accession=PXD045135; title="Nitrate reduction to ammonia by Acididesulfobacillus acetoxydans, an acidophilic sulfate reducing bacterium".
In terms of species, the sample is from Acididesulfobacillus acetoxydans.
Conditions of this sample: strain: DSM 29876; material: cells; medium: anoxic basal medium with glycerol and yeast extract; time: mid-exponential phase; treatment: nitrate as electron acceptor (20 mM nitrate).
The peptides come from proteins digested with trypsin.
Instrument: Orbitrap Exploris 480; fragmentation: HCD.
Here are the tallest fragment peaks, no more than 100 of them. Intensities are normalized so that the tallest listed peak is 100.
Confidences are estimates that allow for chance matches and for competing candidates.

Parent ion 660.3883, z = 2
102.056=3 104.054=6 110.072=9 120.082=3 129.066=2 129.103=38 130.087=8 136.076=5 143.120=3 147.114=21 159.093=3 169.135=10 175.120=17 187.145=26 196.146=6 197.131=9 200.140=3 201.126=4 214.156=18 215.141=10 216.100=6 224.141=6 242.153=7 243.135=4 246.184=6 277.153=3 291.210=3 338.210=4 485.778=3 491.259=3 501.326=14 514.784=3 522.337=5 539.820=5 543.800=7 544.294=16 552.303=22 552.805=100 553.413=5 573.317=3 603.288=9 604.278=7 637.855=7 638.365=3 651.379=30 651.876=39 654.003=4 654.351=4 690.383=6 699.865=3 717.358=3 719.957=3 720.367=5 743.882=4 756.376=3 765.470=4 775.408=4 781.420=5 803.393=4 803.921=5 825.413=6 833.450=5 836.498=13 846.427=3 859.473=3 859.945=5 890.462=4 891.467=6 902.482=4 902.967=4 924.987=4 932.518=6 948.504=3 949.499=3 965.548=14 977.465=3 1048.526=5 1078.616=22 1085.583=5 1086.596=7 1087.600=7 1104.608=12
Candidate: QILEAKDYLVK (confidence 99%)
Modified residues: none; Molecular formula: C61H102N14O18; Mass error: +9.4 ppm; Bond coverage: 7 of 10; Source protein: Pyruvate:ferredoxin oxidoreductase (DEACI_1074, A0A8S0WWS8); Taxon: Acididesulfobacillus acetoxydans; Order not fixed by the main ion series: Q1-I2, K6-D7, Y8-L9
Peak identities: [(147.114, "y_1 +K"), (246.184, "y_2 +V"), (522.337, "y_4 +YL"), (765.470, "y_6 +KD"), (836.498, "y_7 +A"), (965.548, "y_8 +E"), (1078.616, "y_9 +L"), (539.820, "y_9^2"), (242.153, "b_2 +QI"), (129.103, "y_1-18"), (130.087, "y_1-17"), (948.504, "y_8-17"), (224.141, "b_2-18"), (338.210, "b_3-17"), (781.420, "b_7-17"), (214.156, "a_2"), (651.379, "precursor-18^2"), (651.876, "precursor-17^2"), (491.259, "internal DYLV"), (102.056, "imm(E)"), (136.076, "imm(Y)"), (949.499, "y_8-17 iso1")]